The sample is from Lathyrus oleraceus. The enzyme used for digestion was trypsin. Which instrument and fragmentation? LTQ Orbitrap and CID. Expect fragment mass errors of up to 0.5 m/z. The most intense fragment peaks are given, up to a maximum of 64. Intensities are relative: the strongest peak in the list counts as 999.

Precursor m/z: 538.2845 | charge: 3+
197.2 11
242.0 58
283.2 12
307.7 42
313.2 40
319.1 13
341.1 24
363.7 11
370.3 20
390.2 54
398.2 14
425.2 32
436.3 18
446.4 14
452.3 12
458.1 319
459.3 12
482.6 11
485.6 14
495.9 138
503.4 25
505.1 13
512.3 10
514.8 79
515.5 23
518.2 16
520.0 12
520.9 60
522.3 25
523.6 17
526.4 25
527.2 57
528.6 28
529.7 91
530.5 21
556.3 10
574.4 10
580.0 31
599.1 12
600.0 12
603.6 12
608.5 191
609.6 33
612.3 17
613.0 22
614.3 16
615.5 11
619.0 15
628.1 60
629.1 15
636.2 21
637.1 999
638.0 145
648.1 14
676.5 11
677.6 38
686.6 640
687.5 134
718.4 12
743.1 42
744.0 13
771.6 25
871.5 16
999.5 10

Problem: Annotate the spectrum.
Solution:
390.2,y4
527.2,y5
307.7,y6(2+)
580.0,y11(2+)
608.5,y12(2+)
637.1,y13(2+)
686.6,y14(2+)
458.1,y14(3+)
495.9,y15(3+)
771.6,y16(2+)
514.8,y16(3+)
242.0,b3
341.1,b4

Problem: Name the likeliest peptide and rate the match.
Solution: AGIVGGSTVKESHAGSR (prob. 0.99)